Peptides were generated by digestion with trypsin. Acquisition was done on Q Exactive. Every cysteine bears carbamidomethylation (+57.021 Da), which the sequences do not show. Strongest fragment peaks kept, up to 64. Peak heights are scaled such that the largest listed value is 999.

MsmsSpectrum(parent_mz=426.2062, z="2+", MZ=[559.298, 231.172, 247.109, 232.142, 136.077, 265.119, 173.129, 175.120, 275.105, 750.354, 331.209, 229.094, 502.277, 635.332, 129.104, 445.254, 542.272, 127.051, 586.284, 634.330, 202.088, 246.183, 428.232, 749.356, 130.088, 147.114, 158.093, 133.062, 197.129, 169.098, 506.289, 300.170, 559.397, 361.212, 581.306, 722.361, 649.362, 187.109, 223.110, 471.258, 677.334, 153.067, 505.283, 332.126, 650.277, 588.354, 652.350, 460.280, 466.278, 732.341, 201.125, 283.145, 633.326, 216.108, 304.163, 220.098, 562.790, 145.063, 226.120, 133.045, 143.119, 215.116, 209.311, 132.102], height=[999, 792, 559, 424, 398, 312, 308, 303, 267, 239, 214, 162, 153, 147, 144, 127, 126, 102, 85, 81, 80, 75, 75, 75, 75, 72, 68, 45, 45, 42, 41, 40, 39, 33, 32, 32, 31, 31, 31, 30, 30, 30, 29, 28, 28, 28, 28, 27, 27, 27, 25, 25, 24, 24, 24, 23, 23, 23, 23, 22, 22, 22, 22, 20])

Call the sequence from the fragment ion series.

A neutral mass of 850.398 Da follows from the precursor at m/z 426.2062 with charge 2+.

With water plus a proton (19.018) as the starting point, the y ladder from the C-terminus reads:
y1 175.120: +156.102 = R
y2 232.142: +57.022 = G
y3 331.209: +99.067 = V
y4 445.254: +114.045 = N
y5 502.277: +57.023 = G
y6 559.298: +57.021 = G
y7 722.361: +163.063 = Y
MH+ - last y ion: 129.04 = E

Sequence matched: EYGGNVGR (theoretical mass 850.393 Da).

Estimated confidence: 99%
Fragment assignments: 136.077 (Imm-Y), 158.093 (y1-NH3), 175.120 (y1), 215.116 (y2-NH3), 229.094 (int(GGN)), 232.142 (y2), 265.119 (a2), 275.105 (b2-H2O), 331.209 (y3), 332.126 (b3-H2O), 428.232 (y4-NH3), 445.254 (y4), 502.277 (y5), 542.272 (y6-NH3), 559.298 (y6), 722.361 (y7)